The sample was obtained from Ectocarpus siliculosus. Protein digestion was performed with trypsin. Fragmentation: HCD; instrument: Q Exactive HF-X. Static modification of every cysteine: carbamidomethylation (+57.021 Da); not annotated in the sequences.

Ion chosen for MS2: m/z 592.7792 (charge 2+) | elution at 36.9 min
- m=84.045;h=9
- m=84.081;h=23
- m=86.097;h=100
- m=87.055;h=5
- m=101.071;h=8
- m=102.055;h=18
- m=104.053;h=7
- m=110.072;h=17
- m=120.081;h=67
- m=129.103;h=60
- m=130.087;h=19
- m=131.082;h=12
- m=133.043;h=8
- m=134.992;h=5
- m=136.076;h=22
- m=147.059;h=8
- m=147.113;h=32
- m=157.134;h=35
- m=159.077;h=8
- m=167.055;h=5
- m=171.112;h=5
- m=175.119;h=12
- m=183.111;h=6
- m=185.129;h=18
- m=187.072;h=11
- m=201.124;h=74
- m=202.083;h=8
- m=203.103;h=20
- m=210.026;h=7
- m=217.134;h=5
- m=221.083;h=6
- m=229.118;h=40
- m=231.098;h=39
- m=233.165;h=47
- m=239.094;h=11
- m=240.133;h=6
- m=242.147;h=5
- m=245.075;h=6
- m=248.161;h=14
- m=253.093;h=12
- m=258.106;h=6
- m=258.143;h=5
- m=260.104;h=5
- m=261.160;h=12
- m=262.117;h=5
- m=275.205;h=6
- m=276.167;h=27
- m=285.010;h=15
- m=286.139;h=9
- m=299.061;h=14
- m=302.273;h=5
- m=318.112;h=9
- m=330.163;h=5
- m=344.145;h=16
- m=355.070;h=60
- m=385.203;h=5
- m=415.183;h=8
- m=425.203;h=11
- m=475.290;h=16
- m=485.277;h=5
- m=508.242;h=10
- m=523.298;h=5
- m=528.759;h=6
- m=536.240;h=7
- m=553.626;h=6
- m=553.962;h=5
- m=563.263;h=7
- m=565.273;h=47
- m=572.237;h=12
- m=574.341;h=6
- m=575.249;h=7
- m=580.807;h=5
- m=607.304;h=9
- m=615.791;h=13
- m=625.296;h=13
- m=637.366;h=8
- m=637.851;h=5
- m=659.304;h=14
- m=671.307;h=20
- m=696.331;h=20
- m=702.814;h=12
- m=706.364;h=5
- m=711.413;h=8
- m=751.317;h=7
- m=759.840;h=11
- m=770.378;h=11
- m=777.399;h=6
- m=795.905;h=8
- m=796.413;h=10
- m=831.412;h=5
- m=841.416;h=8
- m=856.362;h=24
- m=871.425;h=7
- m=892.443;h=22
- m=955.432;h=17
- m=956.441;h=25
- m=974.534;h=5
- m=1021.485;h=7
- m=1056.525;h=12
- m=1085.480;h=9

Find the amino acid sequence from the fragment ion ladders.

The 2+ precursor at m/z 592.7792 corresponds to a neutral mass of 1183.544 Da.

y series, reading in from the C-terminus, initial value water plus a proton (19.018):
y1 147.113: +128.095 = K
y3 425.203: +278.090 = a gap that could be D + Y, or F + M, or M + M(+15.99)
y4 572.237: +147.034 = M(+15.99)
y5 671.307: +99.070 = V
y6 770.378: +99.071 = V
y7 841.416: +71.038 = A
y8 956.441: +115.025 = D
y9 1085.480: +129.039 = E
MH+ exceeds the last y ion by 99.07, corresponding to V

b-ion series, N-terminus onward, starting at 1.007 (a proton):
b2 229.118: +228.111 = a gap that could be D + L/I, or E + V, or M + P
b3 344.145: +115.027 = D
b4 415.183: +71.038 = A

These singly charged ions give only part of the sequence: VEDAVVM[Oxidation][gap 278.090]K.

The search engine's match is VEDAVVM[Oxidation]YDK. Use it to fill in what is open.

278.090 Da is YD, whose residues add up to 278.090.
The peptide's calculated mass is 1183.543 Da.

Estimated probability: 99%
Fragment matches: 84.05 (immonium E-H2O); 84.08 (immonium K-NH3); 102.06 (immonium E); 104.05 (immonium M); 129.10 (y1-H2O); 130.09 (y1-NH3); 136.08 (immonium Y); 147.11 (y1); 201.12 (a2); 229.12 (b2); 286.14 (internal DAV); 344.15 (b3); 415.18 (b4); 425.20 (y3); 508.24 (y4-CH4SO); 572.24 (y4); 671.31 (y5); 770.38 (y6); 841.42 (y7); 892.44 (y8-CH4SO); 956.44 (y8); 1021.49 (y9-CH4SO); 1085.48 (y9)
Likely co-fragmented peptide: TEVCAFSDTR, charge 2, m/z 593.26; its peaks: 175.12 (y1); 231.10 (b2); 276.17 (y2); 625.30 (y5); 696.33 (y6); 856.36 (y7); 955.43 (y8)